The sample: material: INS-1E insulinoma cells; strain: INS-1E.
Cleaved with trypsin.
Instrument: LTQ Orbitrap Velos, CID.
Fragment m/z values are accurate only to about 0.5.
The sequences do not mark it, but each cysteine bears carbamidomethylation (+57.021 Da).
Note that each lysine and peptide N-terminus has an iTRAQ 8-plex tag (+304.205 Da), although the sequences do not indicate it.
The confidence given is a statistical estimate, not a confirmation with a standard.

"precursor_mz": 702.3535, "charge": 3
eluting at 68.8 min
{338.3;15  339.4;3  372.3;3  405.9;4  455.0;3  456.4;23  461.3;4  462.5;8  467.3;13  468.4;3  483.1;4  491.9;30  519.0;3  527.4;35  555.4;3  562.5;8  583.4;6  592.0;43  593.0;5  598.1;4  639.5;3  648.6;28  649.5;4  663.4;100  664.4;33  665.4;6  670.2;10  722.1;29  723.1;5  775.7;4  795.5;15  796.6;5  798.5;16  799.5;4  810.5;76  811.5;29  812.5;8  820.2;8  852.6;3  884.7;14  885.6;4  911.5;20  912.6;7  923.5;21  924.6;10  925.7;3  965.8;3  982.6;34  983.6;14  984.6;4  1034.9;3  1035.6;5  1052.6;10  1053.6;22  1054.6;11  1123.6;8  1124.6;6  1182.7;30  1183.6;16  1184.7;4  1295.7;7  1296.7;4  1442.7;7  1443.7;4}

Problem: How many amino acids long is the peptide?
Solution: Residue count: 15.

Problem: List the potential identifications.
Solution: SYENLAAEIM(ox)PVEYR, secure

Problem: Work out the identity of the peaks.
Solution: 663.4 (y5), 810.5 (y6), 592.0 (b8^2), 527.4 (b7^2 or a2), 982.6 (b6), 664.4 (y5 M+1), 1182.7 (b8), 491.9 (b6^2), 811.5 (y6 M+1), 722.1 (b10^2), 648.6 (b9^2), 456.4 (b5^2), 1053.6 (b7), 923.5 (y7), 911.5 (b5), 1183.6 (b8 M+1), 798.5 (b4), 338.3 (y2), 983.6 (b6 M+1), 884.7 (b13^2), 467.3 (y3), 1054.6 (b7 M+1), 924.6 (y7 M+1), 1052.6 (y8), 562.5 (y9^2), 462.5 (y7^2), 1123.6 (y9), 820.2 (b12^2), 912.6 (b5 M+1), 1442.7 (b10), 1295.7 (b9), 1124.6 (y9 M+1), 405.9 (y6^2), 1443.7 (b10 M+1), 1296.7 (b9 M+1), 598.1 (y10^2), 799.5 (b4 M+1), 639.5 (b9-18^2), 555.4 (b2), 468.4 (y3 M+1)

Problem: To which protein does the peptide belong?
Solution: Hook microtubule-tethering protein 1 (Hook1, A0ABK0LH30, Rattus norvegicus), residues 455 to 469; number of other genes with the same peptide: 1.

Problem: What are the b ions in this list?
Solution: b2, b4, b5, b6, b7, b8, b9, b10, b12 and b13.